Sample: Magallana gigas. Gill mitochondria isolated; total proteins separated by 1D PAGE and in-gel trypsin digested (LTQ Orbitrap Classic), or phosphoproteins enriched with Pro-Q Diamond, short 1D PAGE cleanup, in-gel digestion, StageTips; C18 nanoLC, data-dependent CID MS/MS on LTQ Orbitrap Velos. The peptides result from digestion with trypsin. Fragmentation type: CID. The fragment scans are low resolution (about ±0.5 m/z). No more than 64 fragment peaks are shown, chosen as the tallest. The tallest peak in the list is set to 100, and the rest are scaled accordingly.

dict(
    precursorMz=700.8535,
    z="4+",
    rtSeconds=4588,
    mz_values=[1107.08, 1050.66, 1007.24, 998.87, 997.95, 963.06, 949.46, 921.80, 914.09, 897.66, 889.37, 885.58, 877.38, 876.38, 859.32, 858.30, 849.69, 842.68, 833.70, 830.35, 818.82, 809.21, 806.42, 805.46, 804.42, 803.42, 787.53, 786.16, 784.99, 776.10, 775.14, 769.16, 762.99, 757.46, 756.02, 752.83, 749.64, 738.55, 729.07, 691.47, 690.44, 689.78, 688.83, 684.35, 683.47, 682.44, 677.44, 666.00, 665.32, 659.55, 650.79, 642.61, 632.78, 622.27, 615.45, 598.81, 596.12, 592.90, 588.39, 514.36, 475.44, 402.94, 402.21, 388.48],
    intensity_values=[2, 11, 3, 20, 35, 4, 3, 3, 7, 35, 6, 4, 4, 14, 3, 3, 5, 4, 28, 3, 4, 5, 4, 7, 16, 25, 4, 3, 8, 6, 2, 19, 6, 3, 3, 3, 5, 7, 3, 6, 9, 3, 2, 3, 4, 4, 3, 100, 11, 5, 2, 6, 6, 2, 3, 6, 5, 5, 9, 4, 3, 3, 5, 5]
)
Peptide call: LGLTEYQAMQEMYNGIKEIIQAEK (secure)
Mods: none
Bond coverage: 9 of 23
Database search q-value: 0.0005
Precursor neutral mass: 2799.385 Da
Residues the ladder does not order: L1-E5, M12-E18, I20-K24
Matched peaks: y5 = 588.39; y13++ = 769.16; y14++ +E = 833.70; y15++ +Q = 897.66; y16++ +M = 963.06; y17+++ +A = 666.00; b5 = 514.36; b6 +Y = 677.44; b8 +QA = 876.38; b18++ = 1050.66; b8 isotope = 877.38